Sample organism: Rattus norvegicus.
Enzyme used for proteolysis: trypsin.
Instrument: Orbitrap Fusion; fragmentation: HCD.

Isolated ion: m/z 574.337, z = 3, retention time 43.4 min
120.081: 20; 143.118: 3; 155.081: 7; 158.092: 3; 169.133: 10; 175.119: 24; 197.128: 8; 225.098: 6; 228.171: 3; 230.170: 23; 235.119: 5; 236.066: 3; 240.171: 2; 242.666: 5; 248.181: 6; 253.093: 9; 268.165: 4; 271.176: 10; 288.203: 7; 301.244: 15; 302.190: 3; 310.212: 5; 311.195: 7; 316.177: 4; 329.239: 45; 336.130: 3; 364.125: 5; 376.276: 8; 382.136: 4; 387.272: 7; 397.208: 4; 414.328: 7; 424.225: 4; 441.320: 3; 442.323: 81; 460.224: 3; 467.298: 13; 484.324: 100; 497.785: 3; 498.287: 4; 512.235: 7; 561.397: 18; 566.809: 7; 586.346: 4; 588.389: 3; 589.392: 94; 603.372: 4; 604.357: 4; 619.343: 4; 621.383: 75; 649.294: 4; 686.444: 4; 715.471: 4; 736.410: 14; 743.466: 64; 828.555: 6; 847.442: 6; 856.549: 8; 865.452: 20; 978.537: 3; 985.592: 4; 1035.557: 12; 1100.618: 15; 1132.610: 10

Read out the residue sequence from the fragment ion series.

Precursor m/z 574.337 at 3+ works out to 1719.989 Da neutral mass.

Series: y; read from: C-terminus; start: water plus a proton (19.018):
y1 175.119: +156.101 = R
y2 288.203: +113.084 = L/I
y3 387.272: +99.069 = V
y4 484.324: +97.052 = P
y5 621.383: +137.059 = H
y6 736.410: +115.027 = D
y7 865.452: +129.042 = E
y8 978.537: +113.085 = L/I
y9 1035.557: +57.020 = G
y10 1132.610: +97.053 = P
Beyond the last y ion, up to the whole peptide (MH+): 588.39 = a gap that this step does not resolve

b series, read from the N-terminus, starting from a proton (1.007):
b1 329.239: +328.232 = V with the terminal +229.16
b2 442.323: +113.084 = L/I
b3 589.392: +147.069 = F
b4 686.444: +97.052 = P
b5 743.466: +57.022 = G
b6 856.549: +113.083 = L/I
b7 985.592: +129.043 = E
b8 1100.618: +115.026 = D

The peptide assignment is [TMT6plex]-VLFPGIEDHPVLR, for which the calculated mass is 1719.987 Da. The ladders do not distinguish L from I.

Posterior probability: 99%
Matched peaks:
mz,ion
120.081,imm(F)
155.081,internal PG
158.092,y1-NH3
169.133,internal PV-CO
175.119,y1
197.128,internal PV
225.098,internal DH-CO
230.170,tag ion
235.119,internal HP
242.666,y4++
253.093,internal DH
268.165,internal PGI
271.176,y2-NH3
288.203,y2
301.244,a1
310.212,internal PVL
311.195,y5++
329.239,b1
364.125,internal EDH-H2O
382.136,internal EDH
387.272,y3
397.208,internal PGIE
414.328,a2
424.225,y7-H2O++
442.323,b2
467.298,y4-NH3
484.324,y4
512.235,internal PGIED
561.397,a3
566.809,y10++
589.392,b3
604.357,y5-NH3
619.343,b9++
621.383,y5
649.294,internal PGIEDH
686.444,b4
715.471,a5
736.410,y6
743.466,b5
828.555,a6
847.442,y7-H2O
856.549,b6
865.452,y7
978.537,y8
985.592,b7
1035.557,y9
1100.618,b8
1132.610,y10